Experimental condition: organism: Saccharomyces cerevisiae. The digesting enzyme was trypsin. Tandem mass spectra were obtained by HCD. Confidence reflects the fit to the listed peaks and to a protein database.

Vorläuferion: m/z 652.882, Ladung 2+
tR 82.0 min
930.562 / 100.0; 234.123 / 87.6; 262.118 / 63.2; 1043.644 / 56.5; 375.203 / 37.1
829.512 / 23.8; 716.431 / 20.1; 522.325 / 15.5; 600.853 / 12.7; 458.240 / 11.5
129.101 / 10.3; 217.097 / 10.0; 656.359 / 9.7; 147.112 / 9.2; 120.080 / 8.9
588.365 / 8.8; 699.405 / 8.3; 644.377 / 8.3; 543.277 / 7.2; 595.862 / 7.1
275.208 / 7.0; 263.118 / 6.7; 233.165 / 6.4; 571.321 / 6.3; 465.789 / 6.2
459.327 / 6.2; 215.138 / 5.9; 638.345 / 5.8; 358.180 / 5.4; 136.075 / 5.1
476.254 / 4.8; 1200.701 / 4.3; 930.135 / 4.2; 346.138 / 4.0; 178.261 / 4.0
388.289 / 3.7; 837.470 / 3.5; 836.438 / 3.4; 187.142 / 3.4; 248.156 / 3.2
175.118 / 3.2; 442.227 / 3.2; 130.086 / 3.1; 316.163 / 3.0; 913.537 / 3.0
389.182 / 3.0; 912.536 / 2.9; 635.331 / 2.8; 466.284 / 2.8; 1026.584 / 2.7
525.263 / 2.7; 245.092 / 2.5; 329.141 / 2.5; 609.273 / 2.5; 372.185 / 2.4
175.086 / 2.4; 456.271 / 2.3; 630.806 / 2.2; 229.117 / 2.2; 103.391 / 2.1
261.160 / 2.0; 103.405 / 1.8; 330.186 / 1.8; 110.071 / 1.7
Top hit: NFITIQEALKK (confidence 99%)
Modified residues: none; Formula: C60H101N15O17; Share of listed intensity explained: 81%; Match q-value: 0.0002; Measured neutral mass: 1303.749 Da
Marked peaks:
930.562 / 100.0 [y8]; 234.123 / 87.6 [a2]; 262.118 / 63.2 [b2]; 1043.644 / 56.5 [y9]; 375.203 / 37.1 [b3]
829.512 / 23.8 [y7]; 716.431 / 20.1 [y6]; 522.325 / 15.5 [y9^2]; 600.853 / 12.7 [?]; 458.240 / 11.5 [b4-18]
129.101 / 10.3 [y1-18]; 217.097 / 10.0 [?]; 656.359 / 9.7 [?]; 147.112 / 9.2 [y1]; 120.080 / 8.9 [imm F]
588.365 / 8.8 [y5]; 699.405 / 8.3 [y6-17]; 644.377 / 8.3 [prec-17^2]; 543.277 / 7.2 [?]; 595.862 / 7.1 [y10^2]
275.208 / 7.0 [y2]; 263.118 / 6.7 [?]; 233.165 / 6.4 [internal-FI-28]; 571.321 / 6.3 [b5-18]; 465.789 / 6.2 [y8^2]
459.327 / 6.2 [y4]; 215.138 / 5.9 [internal-IT]; 638.345 / 5.8 [?]; 358.180 / 5.4 [b3-17]; 136.075 / 5.1 [?]
476.254 / 4.8 [b4]; 1200.701 / 4.3 [?]; 930.135 / 4.2 [?]; 346.138 / 4.0 [?]; 178.261 / 4.0 [?]
388.289 / 3.7 [y3]; 837.470 / 3.5 [?]; 836.438 / 3.4 [?]; 187.142 / 3.4 [internal-IT-28]; 248.156 / 3.2 [?]
175.118 / 3.2 [?]; 442.227 / 3.2 [internal-IQEA]; 130.086 / 3.1 [y1-17]; 316.163 / 3.0 [?]; 913.537 / 3.0 [y8-17]
389.182 / 3.0 [?]; 912.536 / 2.9 [y8-18]; 635.331 / 2.8 [?]; 466.284 / 2.8 [?]; 1026.584 / 2.7 [?]
525.263 / 2.7 [?]; 245.092 / 2.5 [b2-17]; 329.141 / 2.5 [?]; 609.273 / 2.5 [?]; 372.185 / 2.4 [?]
175.086 / 2.4 [?]; 456.271 / 2.3 [?]; 630.806 / 2.2 [?]; 229.117 / 2.2 [?]; 103.391 / 2.1 [?]
261.160 / 2.0 [internal-FI]; 103.405 / 1.8 [?]; 330.186 / 1.8 [?]; 110.071 / 1.7 [?]